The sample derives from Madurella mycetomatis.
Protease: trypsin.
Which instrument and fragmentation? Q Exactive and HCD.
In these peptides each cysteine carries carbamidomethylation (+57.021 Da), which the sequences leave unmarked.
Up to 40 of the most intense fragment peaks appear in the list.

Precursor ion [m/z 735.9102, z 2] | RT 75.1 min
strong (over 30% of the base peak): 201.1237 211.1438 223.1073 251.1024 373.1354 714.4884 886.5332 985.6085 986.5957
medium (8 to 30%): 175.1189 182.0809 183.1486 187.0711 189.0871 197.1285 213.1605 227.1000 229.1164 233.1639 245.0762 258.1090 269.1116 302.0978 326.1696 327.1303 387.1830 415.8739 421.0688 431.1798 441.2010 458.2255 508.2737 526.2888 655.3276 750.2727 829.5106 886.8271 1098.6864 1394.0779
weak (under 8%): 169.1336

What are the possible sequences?
AGEDIVGDTVLLLR [almost certain]

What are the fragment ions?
{"y1": 175.1189, "b3": 258.1090, "internal-GED": 302.0978, "b4": 373.1354, "y6": 714.4884, "y7": 829.5106, "y8": 886.5332, "y9": 985.6085, "y10": 1098.6864}

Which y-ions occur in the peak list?
y1, y6, y7, y8, y9 and y10.